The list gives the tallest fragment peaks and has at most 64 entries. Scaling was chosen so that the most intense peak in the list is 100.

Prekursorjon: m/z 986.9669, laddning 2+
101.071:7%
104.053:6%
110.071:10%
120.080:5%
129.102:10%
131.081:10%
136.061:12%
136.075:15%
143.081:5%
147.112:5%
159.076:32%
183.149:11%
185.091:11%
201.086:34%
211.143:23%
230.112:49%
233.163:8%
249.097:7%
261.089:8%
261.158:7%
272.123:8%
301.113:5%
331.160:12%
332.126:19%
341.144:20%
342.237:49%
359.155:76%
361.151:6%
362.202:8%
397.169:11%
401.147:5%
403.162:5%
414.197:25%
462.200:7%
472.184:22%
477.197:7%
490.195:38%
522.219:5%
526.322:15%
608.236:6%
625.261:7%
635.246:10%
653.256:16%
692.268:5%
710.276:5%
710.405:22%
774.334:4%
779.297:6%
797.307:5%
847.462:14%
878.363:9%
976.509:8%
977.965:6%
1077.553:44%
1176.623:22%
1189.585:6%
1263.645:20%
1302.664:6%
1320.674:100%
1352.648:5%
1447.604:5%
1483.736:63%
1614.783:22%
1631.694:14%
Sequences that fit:
1) SAAEMYGSVTEHPSPSPLL, 0.99
Elemental formula: C86H133N21O30S | Calculated mass: 1971.9248 Da | Precursor error: -2.8 ppm | Matched intensity: 85% | Protein: Heterogeneous nuclear ribonucleoproteins C1/C2 (HNRNPC, P07910) | Residues: 100-118 | Taxon: Homo sapiens | Neutral mass: 1971.919 Da | Order not fixed by the main ion series: S1-A2, P13-S14, P15-S16, P17-L19
Fragment matches: 104.053 -> immonium M, 110.071 -> immonium H, 131.081 -> a2, 136.075 -> immonium Y, 143.081 -> internal AA, 159.076 -> b2, 183.149 -> internal PL-CO, 185.091 -> internal PS, 201.086 -> internal AE, 211.143 -> internal PL, 230.112 -> b3, 261.089 -> internal EM, 272.123 -> internal AAE, 331.160 -> a4, 332.126 -> internal AEM, 341.144 -> b4-H2O, 342.237 -> y3, 359.155 -> b4, 403.162 -> internal AAEM, 462.200 -> a5, 472.184 -> b5-H2O, 490.195 -> b5, 526.322 -> y5, 625.261 -> a6, 635.246 -> b6-H2O, 653.256 -> b6, 692.268 -> b7-H2O, 710.276 -> b7, 710.405 -> y7, 779.297 -> b8-H2O, 797.307 -> b8, 847.462 -> y8, 878.363 -> b9-H2O, 976.509 -> y9, 977.965 -> precursor-H2O^2, 1077.553 -> y10, 1176.623 -> y11, 1263.645 -> y12, 1302.664 -> y13-H2O, 1320.674 -> y13, 1447.604 -> b14, 1483.736 -> y14, 1614.783 -> y15, 1631.694 -> b16

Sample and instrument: Species of origin: Homo sapiens. The sample: strain: K562; material: nuclei; treatment: UV crosslinking; dose: 0.4 J/cm2 UVC; extract: serial poly(A) RNA interactome capture; method: nanoLC-MS/MS Q Exactive Plus, data-dependent; fraction: strong anion exchange pH 11. The fragments were produced by HCD.